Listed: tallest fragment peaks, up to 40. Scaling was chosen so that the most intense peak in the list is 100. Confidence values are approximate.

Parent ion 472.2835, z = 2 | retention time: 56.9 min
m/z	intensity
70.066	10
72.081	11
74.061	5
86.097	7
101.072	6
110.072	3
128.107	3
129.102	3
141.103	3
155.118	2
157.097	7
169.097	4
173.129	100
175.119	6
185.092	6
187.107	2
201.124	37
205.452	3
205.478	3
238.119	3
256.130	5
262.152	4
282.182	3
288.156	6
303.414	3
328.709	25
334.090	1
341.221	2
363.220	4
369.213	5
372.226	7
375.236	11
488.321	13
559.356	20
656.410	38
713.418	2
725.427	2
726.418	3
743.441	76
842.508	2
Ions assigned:
ion	m/z
y1 +R	175.12
y2 +S	262.15
y3 +I	375.24
y4 +L	488.32
y5 +A	559.36
y6 +P	656.41
y6++	328.71
y7 +S	743.44
y7++	372.23
y8 +V	842.51
b2 +TV	201.12
b3 +S	288.16
y7-H2O	725.43
y7-NH3	726.42
y7-H2O++	363.22
a1	74.06
a2	173.13
PA-CO internal	141.10
SP-CO internal	157.10
PA internal	169.10
SP internal	185.09
VS internal	187.11
SPA-H2O internal	238.12
SPA internal	256.13
PAL internal	282.18
SPAL internal	369.21
imm. P	70.07
imm. V	72.08
imm. L/I	86.10
Assignment: TVSPALISR
Est. probability: 0.99
Formula: C41H74N12O13
Precursor error: +2.8 ppm
Share of listed intensity explained: 94%
Protein's organism: Homo sapiens
Measured neutral mass: 942.552 Da
Residues the ladder does not order: none

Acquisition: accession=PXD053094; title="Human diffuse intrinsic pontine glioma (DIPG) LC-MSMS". Origin (species): Homo sapiens. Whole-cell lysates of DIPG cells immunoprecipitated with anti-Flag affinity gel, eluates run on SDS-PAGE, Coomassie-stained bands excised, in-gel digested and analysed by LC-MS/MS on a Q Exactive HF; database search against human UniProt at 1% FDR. The protease used was trypsin. Instrument: Q Exactive HF, HCD.